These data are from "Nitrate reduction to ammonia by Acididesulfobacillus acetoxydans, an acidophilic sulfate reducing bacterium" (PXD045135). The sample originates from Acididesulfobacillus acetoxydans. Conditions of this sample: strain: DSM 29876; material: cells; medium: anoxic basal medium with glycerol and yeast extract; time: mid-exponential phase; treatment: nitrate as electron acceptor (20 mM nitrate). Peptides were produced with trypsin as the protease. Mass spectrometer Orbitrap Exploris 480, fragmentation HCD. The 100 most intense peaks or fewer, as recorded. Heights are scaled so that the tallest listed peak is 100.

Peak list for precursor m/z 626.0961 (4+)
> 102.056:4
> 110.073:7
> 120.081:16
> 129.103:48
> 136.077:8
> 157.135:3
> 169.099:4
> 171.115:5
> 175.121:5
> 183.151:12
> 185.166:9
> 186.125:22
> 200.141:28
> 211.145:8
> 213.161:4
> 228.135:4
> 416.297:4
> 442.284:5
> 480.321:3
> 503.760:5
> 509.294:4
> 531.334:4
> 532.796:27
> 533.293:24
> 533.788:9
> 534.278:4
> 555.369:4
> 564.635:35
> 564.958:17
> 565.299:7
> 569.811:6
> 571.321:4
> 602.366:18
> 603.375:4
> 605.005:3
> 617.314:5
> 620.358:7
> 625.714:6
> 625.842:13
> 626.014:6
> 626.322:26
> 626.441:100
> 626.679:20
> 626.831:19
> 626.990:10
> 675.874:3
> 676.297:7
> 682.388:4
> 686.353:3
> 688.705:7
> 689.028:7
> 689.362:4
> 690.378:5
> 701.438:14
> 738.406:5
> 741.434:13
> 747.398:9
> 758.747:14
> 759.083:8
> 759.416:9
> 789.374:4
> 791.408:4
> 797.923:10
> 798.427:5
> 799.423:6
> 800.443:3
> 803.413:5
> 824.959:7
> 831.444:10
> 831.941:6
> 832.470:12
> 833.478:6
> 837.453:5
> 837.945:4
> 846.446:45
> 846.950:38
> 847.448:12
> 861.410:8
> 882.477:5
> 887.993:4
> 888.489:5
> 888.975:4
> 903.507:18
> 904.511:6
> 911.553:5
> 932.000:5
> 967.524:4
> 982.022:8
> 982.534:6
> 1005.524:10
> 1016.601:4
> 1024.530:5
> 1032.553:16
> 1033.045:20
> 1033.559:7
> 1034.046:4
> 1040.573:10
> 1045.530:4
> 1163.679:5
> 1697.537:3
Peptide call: NIPLTTSIADLNRETNKFALNR
Estimated confidence: 90%
Competing matches: none
PTMs: none; Molecular formula: C108H181N33O35; Error: +6.2 ppm; Matched intensity: 15%; Bonds covered: 8 of 21; Source protein: succinate dehydrogenase (DEACI_2531, A0A8S0WZ93); Residues: 225-246; Species: Acididesulfobacillus acetoxydans; Observed mass: 2500.355 Da
Peak labels:
| m/z | ion |
|---|---|
| 102.056 | immonium E |
| 120.081 | immonium F |
| 175.121 | y1 |
| 200.141 | a2 |
| 228.135 | b2 |
| 620.358 | y5 |
| 688.705 | y18^3 |
| 738.406 | y12^2 |
| 758.747 | y20^3 |
| 759.083 | y20^3 isotope |
| 759.416 | y20^3 2nd isotope |
| 831.444 | y14^2 |
| 831.941 | y14^2 isotope |
| 887.993 | y15^2 |
| 888.489 | y15^2 isotope |
| 982.022 | y17^2 |
| 1032.553 | y18^2 |
Another precursor seems to contribute: GKPTNSEFIAMVADKLR [z=3] - b2 186.125, y5 602.366, y6 701.438, b8 861.410, y9 1016.601